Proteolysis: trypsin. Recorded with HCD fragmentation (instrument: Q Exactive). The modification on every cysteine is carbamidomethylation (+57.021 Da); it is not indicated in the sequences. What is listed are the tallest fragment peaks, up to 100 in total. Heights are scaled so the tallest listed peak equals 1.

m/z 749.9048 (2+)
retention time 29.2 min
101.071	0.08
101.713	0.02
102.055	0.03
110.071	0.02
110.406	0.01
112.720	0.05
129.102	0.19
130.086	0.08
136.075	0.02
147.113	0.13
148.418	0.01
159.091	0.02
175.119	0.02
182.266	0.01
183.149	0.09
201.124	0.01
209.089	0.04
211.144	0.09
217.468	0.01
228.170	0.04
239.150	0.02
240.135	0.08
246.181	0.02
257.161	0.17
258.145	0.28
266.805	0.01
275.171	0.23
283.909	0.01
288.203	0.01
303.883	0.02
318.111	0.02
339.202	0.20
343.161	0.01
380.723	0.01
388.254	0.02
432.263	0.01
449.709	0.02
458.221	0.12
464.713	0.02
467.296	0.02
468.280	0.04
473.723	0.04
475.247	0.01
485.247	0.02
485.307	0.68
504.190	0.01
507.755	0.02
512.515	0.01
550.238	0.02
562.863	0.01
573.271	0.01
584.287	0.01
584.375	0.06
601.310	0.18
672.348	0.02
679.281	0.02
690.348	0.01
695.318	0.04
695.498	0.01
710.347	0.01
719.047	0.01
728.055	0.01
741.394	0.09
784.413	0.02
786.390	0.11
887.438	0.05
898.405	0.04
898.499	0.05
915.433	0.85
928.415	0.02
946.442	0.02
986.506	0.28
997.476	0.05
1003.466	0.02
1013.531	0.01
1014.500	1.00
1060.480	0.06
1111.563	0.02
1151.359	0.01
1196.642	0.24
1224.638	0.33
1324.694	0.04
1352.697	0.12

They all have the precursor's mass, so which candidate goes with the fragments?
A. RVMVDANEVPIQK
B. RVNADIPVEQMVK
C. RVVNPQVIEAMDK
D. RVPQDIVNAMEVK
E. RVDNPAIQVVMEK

A, RVMVDANEVPIQK. b and y ion matches: 17 for A, 3 for B, 2 for C, 3 for D and 3 for E.

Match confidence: 0.99
What each peak is: imm. Q 101.071 | imm. E 102.055 | y1-H2O 129.102 | y1-NH3 130.086 | y1 147.113 | int PI-CO 183.149 | int PI 211.144 | b2-NH3 239.150 | y2-H2O 257.161 | y2-NH3 258.145 | y2 275.171 | int PIQ 339.202 | int NEV 343.161 | y3 388.254 | b8-NH3²⁺ 449.709 | b8²⁺ 458.221 | y4-H2O 467.296 | y4 485.307 | b9²⁺ 507.755 | b5-NH3 584.287 | y5 584.375 | b5 601.310 | b6 672.348 | precursor-NH3²⁺ 741.394 | b7 786.390 | a8 887.438 | b8-NH3 898.405 | y8 898.499 | b8 915.433 | a9 986.506 | b9-NH3 997.476 | y9 1013.531 | b9 1014.500 | b10 1111.563 | a11 1196.642 | b11 1224.638 | y12-H2O 1324.694 | b12 1352.697